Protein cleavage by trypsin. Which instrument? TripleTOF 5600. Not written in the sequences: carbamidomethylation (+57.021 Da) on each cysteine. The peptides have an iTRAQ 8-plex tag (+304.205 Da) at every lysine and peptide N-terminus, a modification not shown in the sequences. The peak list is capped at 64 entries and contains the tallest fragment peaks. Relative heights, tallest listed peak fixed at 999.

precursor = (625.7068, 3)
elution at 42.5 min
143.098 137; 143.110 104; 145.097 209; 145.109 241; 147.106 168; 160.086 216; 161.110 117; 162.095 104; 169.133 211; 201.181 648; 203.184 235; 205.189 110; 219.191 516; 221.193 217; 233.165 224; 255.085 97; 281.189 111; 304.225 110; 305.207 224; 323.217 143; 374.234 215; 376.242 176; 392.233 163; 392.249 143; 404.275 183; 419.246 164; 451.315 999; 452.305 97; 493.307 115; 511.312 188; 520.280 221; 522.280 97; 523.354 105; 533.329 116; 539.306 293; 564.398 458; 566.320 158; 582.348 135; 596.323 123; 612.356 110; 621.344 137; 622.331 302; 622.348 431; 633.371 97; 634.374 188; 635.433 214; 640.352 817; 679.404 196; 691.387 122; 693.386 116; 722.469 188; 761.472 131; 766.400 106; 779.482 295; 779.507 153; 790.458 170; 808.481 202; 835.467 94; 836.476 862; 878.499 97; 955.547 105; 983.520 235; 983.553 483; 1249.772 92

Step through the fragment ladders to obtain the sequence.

Since the precursor at m/z 625.7068 has charge 3+, its neutral mass is 1874.099 Da.

The y ladder begins at 19.018 (water plus a proton) and is read from the C-terminus:
y1 451.315: +432.297 = K(+304.21)
y2 564.398: +113.083 = L/I
y3 635.433: +71.035 = A
y4 722.469: +87.036 = S
y5 779.482: +57.013 = G
End of the y ladder to MH+: 1095.62 = a gap (residues unknown)

b series from the N-terminal end, starting value H+ (1.007):
b1 392.249: +391.242 = S with the terminal +304.21
b2 539.306: +147.057 = F
b3 640.352: +101.046 = T
b5 836.476: +196.124 = perhaps P + V (order unknown)
b6 983.553: +147.077 = F

Across the two ladders, b 983.553 to the complement of y 779.482: 113.08 = L/I

These singly charged ions give only part of the sequence: SFT[196.124]FLGSALK. Each L may be isoleucine.

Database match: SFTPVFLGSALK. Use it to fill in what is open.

PV accounts for the 196.124 gap (calc. 196.121).
Calculated mass 1874.113 Da; observed 1874.099 Da.

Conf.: secure, 99%
Fragment matches: 392.249 [b(1)] | 451.315 [y(1)] | 511.312 [a(2)] | 539.306 [b(2)] | 564.398 [y(2)] | 612.356 [a(3)] | 622.348 [b(3)-H2O] | 635.433 [y(3)] | 640.352 [b(3)] | 722.469 [y(4)] | 761.472 [y(5)-H2O] | 779.482 [y(5)] | 808.481 [a(5)] | 836.476 [b(5)] | 955.547 [a(6)] | 983.553 [b(6)]